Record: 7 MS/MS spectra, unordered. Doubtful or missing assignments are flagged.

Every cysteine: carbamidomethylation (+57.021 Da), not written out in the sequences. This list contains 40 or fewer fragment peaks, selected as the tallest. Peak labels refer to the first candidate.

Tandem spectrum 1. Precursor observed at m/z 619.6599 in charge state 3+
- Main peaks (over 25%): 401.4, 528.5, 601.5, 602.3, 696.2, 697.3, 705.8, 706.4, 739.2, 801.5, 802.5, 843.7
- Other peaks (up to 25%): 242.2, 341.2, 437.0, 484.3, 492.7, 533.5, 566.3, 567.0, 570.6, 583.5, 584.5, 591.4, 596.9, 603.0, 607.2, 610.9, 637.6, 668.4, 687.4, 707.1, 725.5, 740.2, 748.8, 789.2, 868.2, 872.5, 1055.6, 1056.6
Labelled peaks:
a3	242.2
y6 2+	401.4
y7 2+	437.0
b5	484.3
b11 2+	528.5
y9 2+	566.3
b6	583.5
y4	591.4
y11 2+	637.6
b8	725.5
y6	801.5
y6 13C	802.5
y15 2+	843.7
y7	872.5
b11	1055.6
b11 13C	1056.6
ID: AVVDVVAAMQAPITWER isolated at M+1
Confidence in the match: 99%
Elemental formula: C83H134N22O24S; Matched intensity: 41%; Organism: Chlamydomonas reinhardtii

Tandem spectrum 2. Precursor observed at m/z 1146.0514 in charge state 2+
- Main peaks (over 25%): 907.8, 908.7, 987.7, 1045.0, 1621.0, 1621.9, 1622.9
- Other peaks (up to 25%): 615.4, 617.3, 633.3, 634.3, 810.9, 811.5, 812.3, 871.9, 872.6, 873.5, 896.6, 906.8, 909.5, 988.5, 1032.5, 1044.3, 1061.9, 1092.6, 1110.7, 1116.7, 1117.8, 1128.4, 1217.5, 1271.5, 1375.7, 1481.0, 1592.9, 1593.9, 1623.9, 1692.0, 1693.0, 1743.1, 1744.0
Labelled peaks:
y17-H2O 2+	1044.3
y9	1116.7
y9 13C	1117.8
y10	1217.5
b11	1271.5
y13	1592.9
y13 13C	1593.9
y14	1692.0
y14 13C	1693.0
ID: ANWQVVNCTTPANYFHVLR isolated at M+1
Confidence in the match: 25%
Not ruled out: AN[Deamidated]WQVVNCTTPANYFHVLR (prob. 5%); ANWQVVN[Deamidated]CTTPANYFHVLR (prob. 5%)

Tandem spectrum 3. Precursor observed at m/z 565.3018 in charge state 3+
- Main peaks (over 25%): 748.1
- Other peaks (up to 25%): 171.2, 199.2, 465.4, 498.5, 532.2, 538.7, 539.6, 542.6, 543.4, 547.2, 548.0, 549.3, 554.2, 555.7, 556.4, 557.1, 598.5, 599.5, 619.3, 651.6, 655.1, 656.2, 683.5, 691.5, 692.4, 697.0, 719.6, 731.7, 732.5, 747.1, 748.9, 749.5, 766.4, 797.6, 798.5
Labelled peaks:
a2	171.2
b2	199.2
y10 2+	548.0
y11 2+	598.5
y12 2+	655.1
y14 2+	748.1
y15 2+	797.6
ID: VVGEITSGAFSPCLKK isolated at M+1
Confidence in the match: 99%
Elemental formula: C75H125N19O23S; Matched intensity: 62%; Organism: Chlamydomonas reinhardtii

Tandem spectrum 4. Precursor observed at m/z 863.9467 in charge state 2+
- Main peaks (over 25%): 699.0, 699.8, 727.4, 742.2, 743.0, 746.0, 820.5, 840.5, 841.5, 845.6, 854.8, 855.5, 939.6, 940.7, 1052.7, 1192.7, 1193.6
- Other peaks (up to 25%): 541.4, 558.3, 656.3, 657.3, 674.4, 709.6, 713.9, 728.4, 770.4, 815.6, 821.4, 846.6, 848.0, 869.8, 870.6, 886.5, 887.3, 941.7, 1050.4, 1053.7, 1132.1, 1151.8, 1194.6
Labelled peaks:
y4	541.4
b5-NH3	558.3
y5 or b6-H2O	656.3
b6-NH3	657.3
b6	674.4
y6	727.4
y6 13C	728.4
y13 2+	742.2
b7-NH3	770.4
y7	840.5
precursor-H2O 2+	854.8
b8	886.5
y8	939.6
y9 or b10-H2O	1052.7
y10	1151.8
ID: QDPYAVLVLADQTHR isolated at M+1
Confidence in the match: 99%
Elemental formula: C76H120N22O24; Matched intensity: 43%; Organism: Chlamydomonas reinhardtii

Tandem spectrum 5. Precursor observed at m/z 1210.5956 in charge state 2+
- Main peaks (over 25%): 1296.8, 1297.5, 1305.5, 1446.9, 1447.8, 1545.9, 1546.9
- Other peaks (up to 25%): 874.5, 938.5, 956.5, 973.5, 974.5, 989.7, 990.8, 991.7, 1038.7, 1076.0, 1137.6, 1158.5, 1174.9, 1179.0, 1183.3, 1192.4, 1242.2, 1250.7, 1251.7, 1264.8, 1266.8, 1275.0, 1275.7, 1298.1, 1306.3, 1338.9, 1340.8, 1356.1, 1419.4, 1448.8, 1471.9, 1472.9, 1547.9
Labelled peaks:
b8	874.5
b9-NH3	956.5
b9	973.5
b9 13C	974.5
y10	1137.6
y11	1250.7
y11 13C	1251.7
b12-H2O	1264.8
y13	1446.9
y13 13C	1447.8
y14	1545.9
y14 13C	1546.9
ID: MLSNEDAIVPVLSNAVMTWNSK isolated at M+1
Confidence in the match: 60%

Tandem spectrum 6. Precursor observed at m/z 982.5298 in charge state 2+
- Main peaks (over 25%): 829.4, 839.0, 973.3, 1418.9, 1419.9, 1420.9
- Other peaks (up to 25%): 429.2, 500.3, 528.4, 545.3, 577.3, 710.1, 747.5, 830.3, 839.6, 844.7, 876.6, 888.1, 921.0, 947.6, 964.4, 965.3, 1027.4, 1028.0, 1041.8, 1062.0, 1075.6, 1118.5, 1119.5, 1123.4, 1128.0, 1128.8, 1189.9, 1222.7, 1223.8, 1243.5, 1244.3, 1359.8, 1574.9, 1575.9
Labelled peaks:
b4-NH3	429.2
b5-NH3	528.4
b5	545.3
y5	577.3
y13 2+	710.1
y7	747.5
y16 2+	844.7
y8	876.6
y9	947.6
precursor-H2O 2+	973.3
y10	1075.6
y11	1222.7
y11 13C	1223.8
y13	1418.9
y13 13C	1419.9
y15	1574.9
ID: QFIGVPVFQAEGLTVTTR isolated at M+1
Confidence in the match: 99%
Elemental formula: C90H143N23O26; Matched intensity: 53%; Organism: Chlamydomonas reinhardtii

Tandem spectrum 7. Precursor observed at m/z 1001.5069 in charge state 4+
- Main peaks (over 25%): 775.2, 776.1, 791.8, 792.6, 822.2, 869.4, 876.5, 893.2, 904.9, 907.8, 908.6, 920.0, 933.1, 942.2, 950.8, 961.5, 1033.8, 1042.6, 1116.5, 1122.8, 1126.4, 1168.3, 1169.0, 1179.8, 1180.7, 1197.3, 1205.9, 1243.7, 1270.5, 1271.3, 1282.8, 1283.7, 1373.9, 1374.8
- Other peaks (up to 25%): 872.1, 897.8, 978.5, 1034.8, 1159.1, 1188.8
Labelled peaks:
y22 3+	822.2
b24 3+	893.2
y25 3+	907.8
b25 3+	942.2
b19 2+	1033.8
y10	1042.6
b31 3+	1168.3
y11	1179.8
b32 3+	1205.9
b23 2+	1270.5
b11	1282.8
b11 13C	1283.7
ID: IVDVLEMRPNDAADRVTAVPTQFHFHSTSEHLLAGK isolated at M+1
Confidence in the match: 70%

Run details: Species sampled: Chlamydomonas reinhardtii. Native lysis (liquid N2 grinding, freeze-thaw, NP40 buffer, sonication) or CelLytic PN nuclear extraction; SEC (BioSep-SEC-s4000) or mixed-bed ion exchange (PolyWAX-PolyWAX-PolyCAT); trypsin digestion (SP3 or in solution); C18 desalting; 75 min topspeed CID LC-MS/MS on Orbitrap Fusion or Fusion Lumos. Sample conditions: run type: fraction series; strain: UTEX 2337 (cell wall-less); material: whole cells; extract: nuclear extract (CelLytic PN kit); method: size exclusion fractionation (BioSep-SEC-s4000), Orbitrap Fusion; fraction: 34. Protein digestion was performed with trypsin. MS2 resolution: low (0.5 m/z tolerance).